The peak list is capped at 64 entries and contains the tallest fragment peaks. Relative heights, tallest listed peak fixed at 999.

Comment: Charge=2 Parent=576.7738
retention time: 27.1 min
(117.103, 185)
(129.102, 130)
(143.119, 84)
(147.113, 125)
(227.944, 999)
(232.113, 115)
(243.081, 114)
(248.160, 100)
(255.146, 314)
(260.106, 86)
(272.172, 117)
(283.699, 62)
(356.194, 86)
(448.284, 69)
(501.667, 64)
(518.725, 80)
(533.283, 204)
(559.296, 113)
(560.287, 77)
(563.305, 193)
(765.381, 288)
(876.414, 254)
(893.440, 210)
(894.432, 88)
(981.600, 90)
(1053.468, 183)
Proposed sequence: VC(cam)QW(ox)DSLTK 90%
Mods: carbamidomethylation on C2 and oxidation on W4
Calculated mass: 1151.5281 Da
Mass error: +4.3 ppm
Intensity explained: 40%
Bond coverage: 6 of 8
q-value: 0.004
Source protein: Regucalcin (Rgn, A0AAX6QAM2)
Position in protein: 41-49
Organism: Heterocephalus glaber
Residues whose order the peaks leave open: D5-L7
Ions assigned:
  765.38 y6
  876.41 y7-NH3
  893.44 y7
  563.31 y5
  1053.47 y8
  129.10 y1-H2O
  147.11 y1
  232.11 a2
  248.16 y2
  260.11 b2
  518.73 y8-NH3²⁺

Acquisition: Organisms in this study: Mus musculus and Heterocephalus glaber. Sample details: extract: in-gel tryptic digest. Proteins were subjected to digestion with trypsin. Recorded with HCD fragmentation (instrument: Orbitrap Exploris 480).